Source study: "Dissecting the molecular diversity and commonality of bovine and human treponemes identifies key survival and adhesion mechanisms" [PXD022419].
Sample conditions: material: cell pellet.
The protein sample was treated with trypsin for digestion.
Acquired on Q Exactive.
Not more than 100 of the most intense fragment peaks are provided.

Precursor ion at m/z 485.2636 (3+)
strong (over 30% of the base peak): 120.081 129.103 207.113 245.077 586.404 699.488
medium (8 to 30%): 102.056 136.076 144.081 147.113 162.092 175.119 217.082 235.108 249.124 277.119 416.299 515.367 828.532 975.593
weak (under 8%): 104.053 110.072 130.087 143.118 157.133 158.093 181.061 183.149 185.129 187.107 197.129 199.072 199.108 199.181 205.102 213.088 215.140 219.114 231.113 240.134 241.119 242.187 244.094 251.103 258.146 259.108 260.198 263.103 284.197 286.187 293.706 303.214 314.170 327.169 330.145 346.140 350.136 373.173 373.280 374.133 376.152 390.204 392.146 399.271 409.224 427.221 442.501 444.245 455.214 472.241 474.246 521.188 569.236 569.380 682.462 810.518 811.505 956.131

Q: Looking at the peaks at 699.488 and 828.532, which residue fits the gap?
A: A gap of 129.044 fits glutamate (E), residue mass 129.043.

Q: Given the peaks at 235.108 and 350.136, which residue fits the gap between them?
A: gap=115.028; residue=aspartate (D); residue mass=115.027

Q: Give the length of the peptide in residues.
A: Residue count: 12.

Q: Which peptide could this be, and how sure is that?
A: SFDEFEIAVLKR
P(correct): 99%
Not ruled out: none in contention

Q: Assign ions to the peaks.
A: 175.119 y1+; 303.214 y2+; 416.299 y3+; 515.367 y4+; 586.404 y5+; 293.706 y5++; 699.488 y6+; 828.532 y7+; 975.593 y8+; 235.108 b2+; 350.136 b3+; 158.093 y1-NH3+; 286.187 y2-NH3+; 399.271 y3-NH3+; 569.380 y5-NH3+; 682.462 y6-NH3+; 810.518 y7-H2O+; 811.505 y7-NH3+; 207.113 a2+; 157.133 internal IA-CO; 185.129 internal IA; 217.082 internal DE-CO; 242.187 internal LK; 245.077 internal DE; 249.124 internal EF-CO; 259.108 internal EF-H2O; 263.103 internal FD; 277.119 internal EF; 284.197 internal IAV; 314.170 internal EIA; 374.133 internal FDE-H2O; 390.204 internal FEI; 392.146 internal FDE; 521.188 internal DEFE; 102.056 imm E; 120.081 imm F

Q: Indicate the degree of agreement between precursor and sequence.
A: m/z (calc) = 485.2610; error = +5.3 ppm.

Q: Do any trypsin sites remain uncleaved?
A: Total missed: 1 (after K11).

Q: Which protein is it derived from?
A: Ankyrin repeat protein (TPHV1_60111, A0A0B7GX74, Treponema phagedenis), residues 259 to 270; the same sequence is also encoded elsewhere (other genes: 1).

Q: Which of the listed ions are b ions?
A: b2 and b3.